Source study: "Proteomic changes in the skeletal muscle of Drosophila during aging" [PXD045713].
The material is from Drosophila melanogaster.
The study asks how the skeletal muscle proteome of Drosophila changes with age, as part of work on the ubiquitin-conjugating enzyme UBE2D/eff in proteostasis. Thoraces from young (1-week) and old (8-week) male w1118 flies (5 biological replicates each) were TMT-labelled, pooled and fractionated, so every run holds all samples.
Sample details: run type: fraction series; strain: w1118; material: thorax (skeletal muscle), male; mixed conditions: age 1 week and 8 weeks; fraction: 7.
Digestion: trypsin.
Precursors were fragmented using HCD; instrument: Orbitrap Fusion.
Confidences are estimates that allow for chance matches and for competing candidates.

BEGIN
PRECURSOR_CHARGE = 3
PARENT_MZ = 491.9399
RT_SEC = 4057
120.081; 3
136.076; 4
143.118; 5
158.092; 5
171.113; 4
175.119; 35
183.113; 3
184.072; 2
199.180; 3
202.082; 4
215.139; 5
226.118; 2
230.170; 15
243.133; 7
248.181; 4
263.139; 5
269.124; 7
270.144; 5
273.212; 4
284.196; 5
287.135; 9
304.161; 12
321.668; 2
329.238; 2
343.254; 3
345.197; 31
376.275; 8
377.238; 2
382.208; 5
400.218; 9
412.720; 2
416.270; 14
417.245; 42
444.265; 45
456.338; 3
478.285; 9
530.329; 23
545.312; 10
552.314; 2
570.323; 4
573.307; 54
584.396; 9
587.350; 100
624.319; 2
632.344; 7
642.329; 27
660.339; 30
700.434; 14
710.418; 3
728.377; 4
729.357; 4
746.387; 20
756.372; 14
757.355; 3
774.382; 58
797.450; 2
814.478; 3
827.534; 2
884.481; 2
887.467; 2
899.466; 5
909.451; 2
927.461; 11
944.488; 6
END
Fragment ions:
143.118: internal-LG-CO
158.092: y1-NH3
171.113: internal-LG
175.119: y1
184.072: internal-SN-H2O
202.082: internal-SN
215.139: internal-LE-CO
230.170: cleaved tag
243.133: internal-LE
284.196: internal-LGL
287.135: y2-NH3
304.161: y2
345.197: b1
400.218: y3-NH3
416.270: a2
417.245: y3
444.265: b2
530.329: y4
545.312: a3
570.323: y5-NH3
573.307: b3
587.350: y5
632.344: a4
642.329: b4-H2O
660.339: b4
700.434: y6
746.387: a5
756.372: b5-H2O
757.355: b5-NH3
774.382: b5
797.450: y7-NH3
814.478: y7
884.481: y8-NH3
887.467: b6
927.461: b7-NH3
944.488: b7
Likeliest peptide: [+229.1629]-DVESNLGLLER (confident)
Formula: C60[13C]4H109N16[15N]O22
Error: -4.0 ppm
Intensity explained: 85%
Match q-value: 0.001
Species: Drosophila melanogaster
Measured neutral mass: 1472.798 Da